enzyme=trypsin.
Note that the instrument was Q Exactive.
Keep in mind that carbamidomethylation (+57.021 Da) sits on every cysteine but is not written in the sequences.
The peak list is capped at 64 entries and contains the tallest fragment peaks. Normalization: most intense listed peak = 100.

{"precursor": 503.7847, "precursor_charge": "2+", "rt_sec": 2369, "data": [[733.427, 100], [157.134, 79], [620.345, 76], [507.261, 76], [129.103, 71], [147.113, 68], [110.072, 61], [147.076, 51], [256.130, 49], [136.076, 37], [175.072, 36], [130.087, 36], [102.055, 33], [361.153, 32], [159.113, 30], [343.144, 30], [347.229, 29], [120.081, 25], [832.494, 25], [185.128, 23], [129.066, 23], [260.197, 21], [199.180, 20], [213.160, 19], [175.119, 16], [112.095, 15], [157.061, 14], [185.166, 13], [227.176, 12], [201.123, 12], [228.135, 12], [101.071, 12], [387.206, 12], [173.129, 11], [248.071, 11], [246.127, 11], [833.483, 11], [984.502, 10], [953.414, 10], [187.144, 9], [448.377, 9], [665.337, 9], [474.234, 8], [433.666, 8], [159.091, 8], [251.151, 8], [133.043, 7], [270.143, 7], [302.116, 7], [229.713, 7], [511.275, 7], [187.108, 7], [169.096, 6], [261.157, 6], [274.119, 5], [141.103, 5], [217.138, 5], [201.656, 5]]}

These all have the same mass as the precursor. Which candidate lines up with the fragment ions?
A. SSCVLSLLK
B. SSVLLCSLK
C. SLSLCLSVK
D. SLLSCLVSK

Answer B: SSVLLCSLK.

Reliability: secure, 99%
Matched peaks:
147.113  y1+
260.197  y2+
347.229  y3+
507.261  y4+
620.345  y5+
733.427  y6+
832.494  y7+
175.072  b2+
129.103  y1-H2O+
130.087  y1-NH3+
157.061  b2-H2O+
256.130  b3-H2O+
147.076  a2+
159.113  internal SV-CO
169.096  internal SV-H2O
173.129  internal SL-CO
185.166  internal VL-CO
187.108  internal SV
199.180  internal LL-CO
201.123  internal SL
213.160  internal VL
227.176  internal LL
248.071  internal CS
343.144  internal LCS-H2O
361.153  internal LCS
387.206  internal LLC
133.043  C(cam) immonium